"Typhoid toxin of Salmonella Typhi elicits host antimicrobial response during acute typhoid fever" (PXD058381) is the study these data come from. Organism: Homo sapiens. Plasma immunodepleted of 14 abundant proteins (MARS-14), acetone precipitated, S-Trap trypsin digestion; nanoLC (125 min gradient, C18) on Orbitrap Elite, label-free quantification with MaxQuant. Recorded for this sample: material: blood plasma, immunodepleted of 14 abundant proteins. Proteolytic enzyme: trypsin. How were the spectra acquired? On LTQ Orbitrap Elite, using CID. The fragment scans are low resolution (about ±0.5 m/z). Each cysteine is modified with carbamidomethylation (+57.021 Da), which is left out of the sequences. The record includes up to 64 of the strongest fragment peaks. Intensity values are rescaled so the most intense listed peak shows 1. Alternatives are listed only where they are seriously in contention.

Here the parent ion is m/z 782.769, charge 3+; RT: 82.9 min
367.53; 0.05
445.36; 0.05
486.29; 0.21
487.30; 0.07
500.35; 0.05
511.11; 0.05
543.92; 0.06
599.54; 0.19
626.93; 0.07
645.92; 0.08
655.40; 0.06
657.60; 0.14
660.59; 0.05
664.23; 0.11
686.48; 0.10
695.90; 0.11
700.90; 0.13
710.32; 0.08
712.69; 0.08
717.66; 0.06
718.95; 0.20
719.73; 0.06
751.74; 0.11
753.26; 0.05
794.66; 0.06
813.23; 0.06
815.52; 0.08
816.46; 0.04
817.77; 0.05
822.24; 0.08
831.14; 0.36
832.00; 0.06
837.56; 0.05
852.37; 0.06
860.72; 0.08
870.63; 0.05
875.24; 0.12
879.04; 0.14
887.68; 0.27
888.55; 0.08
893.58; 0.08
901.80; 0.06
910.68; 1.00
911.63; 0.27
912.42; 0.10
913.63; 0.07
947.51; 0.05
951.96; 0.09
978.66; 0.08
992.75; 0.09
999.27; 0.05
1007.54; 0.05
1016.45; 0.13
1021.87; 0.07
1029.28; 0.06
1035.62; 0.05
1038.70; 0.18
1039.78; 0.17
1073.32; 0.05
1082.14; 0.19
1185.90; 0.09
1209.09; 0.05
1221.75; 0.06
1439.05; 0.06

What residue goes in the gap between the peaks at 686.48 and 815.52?
The observed gap, 129.04, agrees with the residue mass of glutamate (E), 129.04.

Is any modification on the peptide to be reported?
None.

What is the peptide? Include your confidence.
AIMEKLEMSKFQPTLLTLPR (firm, 99%)

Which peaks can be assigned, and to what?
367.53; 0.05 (?)
445.36; 0.05 (b4)
486.29; 0.21 (y4)
487.30; 0.07 (y4 isotope)
500.35; 0.05 (?)
511.11; 0.05 (?)
543.92; 0.06 (?)
599.54; 0.19 (y5)
626.93; 0.07 (?)
645.92; 0.08 (b11-H2O 2+)
655.40; 0.06 (?)
657.60; 0.14 (y11 2+)
660.59; 0.05 (?)
664.23; 0.11 (?)
686.48; 0.10 (b6)
695.90; 0.11 (?)
700.90; 0.13 (y12 2+)
710.32; 0.08 (?)
712.69; 0.08 (y6)
717.66; 0.06 (?)
718.95; 0.20 (b12 2+)
719.73; 0.06 (?)
751.74; 0.11 (?)
753.26; 0.05 (?)
794.66; 0.06 (?)
813.23; 0.06 (?)
815.52; 0.08 (b7)
816.46; 0.04 (b7 isotope)
817.77; 0.05 (?)
822.24; 0.08 (?)
831.14; 0.36 (y14 2+)
832.00; 0.06 (?)
837.56; 0.05 (?)
852.37; 0.06 (?)
860.72; 0.08 (?)
870.63; 0.05 (?)
875.24; 0.12 (?)
879.04; 0.14 (?)
887.68; 0.27 (y15 2+)
888.55; 0.08 (?)
893.58; 0.08 (y8-NH3)
901.80; 0.06 (?)
910.68; 1.00 (y8)
911.63; 0.27 (y8 isotope)
912.42; 0.10 (?)
913.63; 0.07 (?)
947.51; 0.05 (?)
951.96; 0.09 (y16 2+)
978.66; 0.08 (?)
992.75; 0.09 (?)
999.27; 0.05 (?)
1007.54; 0.05 (?)
1016.45; 0.13 (y17 2+)
1021.87; 0.07 (?)
1029.28; 0.06 (b18-H2O 2+)
1035.62; 0.05 (?)
1038.70; 0.18 (y9)
1039.78; 0.17 (?)
1073.32; 0.05 (?)
1082.14; 0.19 (?)
1185.90; 0.09 (y10)
1209.09; 0.05 (?)
1221.75; 0.06 (?)
1439.05; 0.06 (?)